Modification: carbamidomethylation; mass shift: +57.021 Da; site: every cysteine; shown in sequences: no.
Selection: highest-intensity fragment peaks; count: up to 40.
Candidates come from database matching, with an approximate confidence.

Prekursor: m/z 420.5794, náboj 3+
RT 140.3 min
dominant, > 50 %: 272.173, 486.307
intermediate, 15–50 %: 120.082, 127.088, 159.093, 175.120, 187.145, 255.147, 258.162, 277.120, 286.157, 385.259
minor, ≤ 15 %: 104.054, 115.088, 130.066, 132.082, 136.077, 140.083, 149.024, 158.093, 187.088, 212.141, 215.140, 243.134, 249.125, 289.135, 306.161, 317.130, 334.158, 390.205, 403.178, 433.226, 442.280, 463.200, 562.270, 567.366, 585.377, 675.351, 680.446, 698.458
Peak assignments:
- immonium F, 120.082
- y1-NH3, 158.093
- immonium W, 159.093
- y1, 175.120
- int(TI-CO), 187.145
- int(TI), 215.140
- int(EL), 243.134
- int(FE-CO), 249.125
- y2-NH3, 255.147
- a2, 258.162
- y2, 272.173
- int(FE), 277.120
- b2, 286.157
- int(WF-CO), 306.161
- int(WF), 334.158
- y3, 385.259
- int(FEL), 390.205
- b3, 433.226
- int(WFE), 463.200
- y4, 486.307
- b4, 562.270
- y5-H2O, 567.366
- y5, 585.377
- b5, 675.351
- y6-H2O, 680.446
- y6, 698.458
Best hit: VWFELVTIPR (prob. 0.99)
PTMs: none
Chemical formula: C62H94N14O14
Mass error: +7.1 ppm
Matched intensity: 84%
Cleavages seen: 8 of 9
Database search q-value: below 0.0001
Precursor neutral mass: 1258.716 Da

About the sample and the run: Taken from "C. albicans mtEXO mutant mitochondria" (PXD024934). The biological material was derived from Candida albicans. Conditions of this sample: material: isolated mitochondria; extract: FASP trypsin digest. The enzyme used for digestion was trypsin. Which instrument and fragmentation? LTQ Orbitrap Elite and HCD.